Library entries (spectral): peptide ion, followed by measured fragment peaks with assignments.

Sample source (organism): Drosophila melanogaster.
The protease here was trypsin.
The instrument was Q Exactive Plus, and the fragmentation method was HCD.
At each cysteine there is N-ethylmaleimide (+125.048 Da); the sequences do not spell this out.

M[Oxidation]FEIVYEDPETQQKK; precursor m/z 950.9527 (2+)
(136.076 10) = Imm-Y
(140.622 5)
(147.113 11) = y1+
(175.119 5)
(200.103 4)
(203.118 6)
(215.139 4) = internal EI-CO
(231.113 18) = b2-CH4SO+
(234.124 4)
(240.134 4)
(243.133 6) = internal EI
(249.124 25) = internal FE-CO
(251.151 12)
(258.144 5)
(259.108 23) = internal FE-H2O
(267.116 23) = a2+
(275.208 4) = y2+
(276.155 6)
(277.118 16) = internal FE
(292.129 6)
(294.144 4)
(295.111 55) = b2+
(313.186 4)
(360.155 13) = b3-CH4SO+
(363.166 8)
(380.193 8)
(386.239 4) = y3-NH3+
(387.165 7)
(390.202 5) = internal FEI
(391.162 4)
(403.266 6) = y3+
(405.177 41)
(406.142 4) = b3-H2O+
(424.154 96) = b3+
(439.218 6)
(458.204 7)
(473.240 15) = b4-CH4SO+
(476.215 43)
(509.243 22) = a4+
(523.221 6)
(537.238 54) = b4+
(553.262 8)
(572.308 9) = b5-CH4SO+
(589.299 9)
(608.312 9) = a5+
(632.374 12) = y5+
(636.307 25) = b5+
(682.307 10)
(712.362 6) = internal PETQQK
(712.848 4)
(723.889 4)
(739.381 7) = y12++
(748.369 7)
(799.368 6) = b6+
(803.391 4)
(803.892 12)
(809.898 4)
(810.396 8)
(812.395 6)
(821.079 5)
(821.413 4)
(823.917 4)
(824.420 4)
(858.468 100) = y7+
(864.417 5) = b7-CH4SO+
(877.432 4) = y14++
(881.438 14)
(893.937 7)
(894.432 9)
(905.439 4)
(910.445 5)
(918.471 6)
(918.956 30) = p-CH4SO++
(928.412 5) = b7+
(932.949 8)
(941.447 23)
(941.948 33) = p-H2O++
(973.496 23) = y8+
(980.509 8)
(1031.028 5)
(1043.440 7) = b8+
(1084.523 4) = y9-H2O+
(1095.535 10)
(1102.539 30) = y9+
(1117.558 5)
(1210.562 12)
(1265.602 89) = y10+
(1311.607 41)
(1346.654 4) = y11-H2O+
(1347.645 5) = y11-NH3+
(1364.671 60) = y11+
(1424.689 21)
(1477.753 25) = y12+
(1479.739 4)
(1495.727 21)
(1520.744 5)
(1588.772 4) = y13-H2O+
(1606.788 13) = y13+
(1623.767 4)
(1649.791 6)
Conf.: secure

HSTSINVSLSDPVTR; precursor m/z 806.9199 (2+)
(111.075 2)
(120.841 2)
(126.838 2)
(129.102 4)
(129.997 2)
(134.909 1)
(136.075 2)
(138.066 2)
(143.118 3)
(147.113 2)
(154.303 1)
(156.077 2)
(156.231 1)
(163.974 1)
(165.069 4)
(175.119 8) = y1+
(179.093 3)
(179.535 1)
(197.104 4) = a2+
(199.108 1)
(207.088 11) = b2-H2O+
(225.098 52) = b2+
(225.107 1)
(227.103 2)
(246.098 5)
(258.108 2)
(259.140 2) = y2-NH3+
(260.197 3)
(270.589 1)
(276.101 2)
(276.168 3) = y2+
(294.626 1)
(308.135 3) = b3-H2O+
(312.177 2)
(326.145 5) = b3+
(333.119 1)
(340.188 1)
(376.952 2)
(395.167 5) = b4-H2O+
(413.177 5) = b4+
(442.242 1)
(455.261 3) = y4-NH3+
(459.247 2)
(472.239 2)
(472.288 100) = y4+
(480.256 3)
(486.293 6)
(490.241 2)
(498.267 4) = a5+
(502.116 1)
(508.251 12) = b5-H2O+
(526.264 7) = b5+
(540.821 2)
(558.313 3)
(587.314 4) = y5+
(623.278 3) = b6-NH3+
(631.312 2)
(640.305 8) = b6+
(674.347 7) = y6+
(678.858 3)
(682.295 2)
(711.377 4) = a7+
(722.351 4) = b7-NH3+
(739.374 15) = b7+
(744.795 2)
(776.405 10)
(783.409 2)
(784.911 2)
(785.728 8)
(786.065 4)
(787.432 4) = y7+
(788.907 19)
(797.387 2)
(797.913 58) = p-H2O++
(826.402 2) = b8+
(828.394 2)
(862.461 2)
(874.463 28) = y8+
(939.496 2) = b9+
(965.863 2)
(973.530 8) = y9+
(1066.516 4)
(1072.548 3)
(1086.390 2)
(1087.575 26) = y10+
(1123.536 8) = b11-H2O+
(1130.516 4)
(1141.548 32) = b11+
(1160.590 2)
(1200.658 7) = y11+
(1287.690 11) = y12+
(1292.702 2)
(1370.728 3) = y13-H2O+
(1371.731 4) = y13-H2O+ iso1
(1388.741 32) = y13+
(1419.898 2)
(1457.750 2) = y14-H2O+
(1475.772 19) = y14+
(1544.088 2)
(1595.939 2)
Conf.: secure

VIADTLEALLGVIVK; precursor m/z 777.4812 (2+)
(120.081 2)
(129.102 5) = y1-H2O+
(130.086 4) = y1-NH3+
(136.076 3)
(147.113 12) = y1+
(149.089 2)
(157.134 1) = internal IA-CO
(175.119 2)
(185.129 2) = internal IA
(185.165 100) = a2+
(187.071 2) = internal AD
(187.144 3) = internal TL-CO
(197.128 1) = internal TL-H2O
(201.123 1)
(213.160 62) = b2+
(215.139 4) = internal TL
(217.082 3) = internal DT
(228.171 2) = y2-H2O+
(239.175 1)
(243.134 2) = internal LE
(246.181 11) = y2+
(270.108 4) = internal ADT-H2O
(270.181 5) = internal LGV
(284.197 10) = b3+
(288.119 11) = internal ADT
(296.197 2)
(300.155 5) = internal IAD
(312.155 2) = internal DTL-H2O
(314.171 2) = internal LEA
(314.207 2)
(330.166 1) = internal DTL
(344.182 2) = internal TLE
(355.198 3)
(359.265 15) = y3+
(369.177 2)
(369.250 2) = internal GVIV
(373.208 1)
(383.192 6)
(383.265 2) = internal LLGV
(387.187 2)
(399.224 7) = b4+
(401.203 7) = internal IADT
(415.218 1) = internal TLEA
(429.234 2)
(454.302 2)
(458.334 7) = y4+
(459.209 1) = internal DTLE
(470.263 1)
(472.276 2) = a5+
(482.261 6) = b5-H2O+
(482.332 1)
(484.277 1)
(486.293 1)
(496.277 2)
(496.350 1)
(500.272 10) = b5+
(512.236 2)
(514.287 4)
(515.355 25) = y5+
(528.303 1)
(530.246 4)
(567.387 1)
(583.273 2)
(583.345 4)
(595.345 2) = b6-H2O+
(601.283 3)
(611.303 1)
(613.355 4) = b6+
(625.319 1)
(627.374 1) = y12-NH3++
(628.439 17) = y6+
(629.315 2)
(643.330 4)
(662.398 2) = y13-H2O++
(696.357 2)
(696.429 3)
(700.353 2)
(714.365 6)
(741.523 16) = y7+
(742.398 3) = b7+
(756.417 1)
(795.425 2) = b8-H2O+
(809.440 2)
(812.560 24) = y8+
(813.437 7) = b8+
(827.450 4)
(884.472 3)
(908.509 1) = b9-H2O+
(912.501 2)
(923.592 2) = y9-H2O+
(926.519 3) = b9+
(941.603 37) = y9+
(965.530 1)
(983.541 4)
(1054.687 16) = y10+
(1096.626 3) = b11+
(1155.735 13) = y11+
(1270.762 15) = y12+
(1323.789 4) = y13-H2O+
(1341.799 41) = y13+
Conf.: secure

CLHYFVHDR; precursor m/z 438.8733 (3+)
(97.170 29)
(99.947 3)
(101.071 6)
(110.072 100) = Imm-H
(112.087 5) = Imm-R-NH3
(115.087 3)
(119.050 5)
(120.081 45) = Imm-F
(124.629 2)
(126.055 4)
(129.102 30)
(130.065 3)
(130.086 3)
(130.098 4)
(136.076 37) = Imm-Y
(147.113 3)
(158.092 3) = y1-NH3+
(159.077 9)
(172.886 3)
(173.129 3)
(175.119 50) = y1+
(183.149 4)
(185.165 7)
(186.199 3)
(187.071 5)
(187.144 43)
(201.123 18)
(214.106 28) = y3++
(215.140 6)
(217.680 3)
(218.081 3)
(223.762 9)
(223.772 3)
(226.155 9)
(231.113 3)
(251.084 3)
(263.641 3) = y4++
(266.666 18)
(269.096 47)
(273.135 7) = internal HY-CO
(276.171 5)
(283.144 7) = internal YF-CO
(286.150 3)
(290.146 20) = y2+
(293.693 5)
(297.090 4)
(301.129 9) = internal HY
(301.764 3)
(303.178 3)
(310.901 3)
(311.139 3) = internal YF
(322.188 4)
(325.160 14) = y7+++
(331.679 11)
(357.228 3)
(358.647 10)
(362.854 7) = y8+++
(374.182 6)
(375.238 3)
(381.174 5)
(381.676 6)
(403.161 5)
(403.842 3)
(406.154 4)
(406.856 3)
(414.859 4)
(415.795 4)
(416.261 3)
(417.851 5)
(418.517 5)
(418.705 10) = y6++
(423.854 80)
(427.205 54) = y3+
(427.746 4)
(434.149 29)
(435.272 5)
(436.257 4)
(479.208 9) = b3+
(487.236 36) = y7++
(514.910 3)
(526.275 29) = y4+
(532.323 22)
(535.305 12)
(535.797 8)
(543.292 5)
(543.775 4) = y8++
(550.815 7)
(553.304 3)
(597.212 16)
(635.277 20)
(642.269 7) = b4+
(662.352 27)
(673.341 29) = y5+
(744.281 12)
(744.422 4)
(744.519 6)
(757.474 6)
(836.405 27) = y6+
(973.457 4) = y7+
(1031.031 3)
Conf.: secure